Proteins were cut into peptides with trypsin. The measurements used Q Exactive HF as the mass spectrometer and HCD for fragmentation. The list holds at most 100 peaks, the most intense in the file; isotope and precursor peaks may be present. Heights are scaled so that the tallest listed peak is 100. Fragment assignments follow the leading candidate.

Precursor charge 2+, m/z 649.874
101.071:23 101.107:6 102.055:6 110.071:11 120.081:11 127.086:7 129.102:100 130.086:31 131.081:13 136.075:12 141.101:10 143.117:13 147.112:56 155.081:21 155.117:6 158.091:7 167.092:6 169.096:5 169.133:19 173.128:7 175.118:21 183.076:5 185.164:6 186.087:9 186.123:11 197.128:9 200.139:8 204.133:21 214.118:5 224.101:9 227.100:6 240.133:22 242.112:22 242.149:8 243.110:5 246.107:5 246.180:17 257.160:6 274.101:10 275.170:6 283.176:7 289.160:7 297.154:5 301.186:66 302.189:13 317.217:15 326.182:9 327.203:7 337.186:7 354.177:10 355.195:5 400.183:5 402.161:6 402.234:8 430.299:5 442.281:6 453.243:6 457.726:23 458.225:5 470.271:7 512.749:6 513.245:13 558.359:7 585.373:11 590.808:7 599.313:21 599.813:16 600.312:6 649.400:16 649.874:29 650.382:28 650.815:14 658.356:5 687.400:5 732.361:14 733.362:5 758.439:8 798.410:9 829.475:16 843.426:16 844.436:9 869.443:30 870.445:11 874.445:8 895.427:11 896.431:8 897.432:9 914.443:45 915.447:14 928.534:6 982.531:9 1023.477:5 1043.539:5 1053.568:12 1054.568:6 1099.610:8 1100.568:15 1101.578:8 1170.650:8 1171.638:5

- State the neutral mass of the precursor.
  1297.733 Da [(m/z − 1.00728) × 2].

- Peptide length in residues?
  Residue count: 14.

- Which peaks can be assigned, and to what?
  - y(1) +K, 147.112
- y(2) +V, 246.180
- y(3) +A, 317.217
- y(4) +I, 430.299
- y(6) +GA, 558.359
- y(7) +E, 687.400
- y(8) +A, 758.439
- y(9) +A, 829.475
- y(10) +V, 928.534
- y(12) +GN, 1099.610
- y(13) +A, 1170.650
- b(2) +KA, 200.139
- b(3) +G, 257.160
- b(5) +NV, 470.271
- b(9), 798.410
- b(10) +A, 869.443
- b(11) +I, 982.531
- b(12) +A, 1053.568
- y(1)-H2O, 129.102
- y(1)-NH3, 130.086
- b(3)-NH3, 240.133
- b(4)-NH3, 354.177
- b(5)-NH3, 453.243
- a(1), 101.107
- precursor++, 649.874
- internal VAA, 242.149
- internal AGN, 243.110
- imm E, 102.055
- b(10) iso1, 870.445
- b(12) iso1, 1054.568

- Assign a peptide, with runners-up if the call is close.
    KAGNVAAEGAIAVK: 0.99

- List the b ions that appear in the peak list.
  b2, b3, b5, b9, b10, b11 and b12.

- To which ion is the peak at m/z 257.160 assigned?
  m/z 257.160 is identified as b(3), representing the first 3 residues (KAG), charge 1+.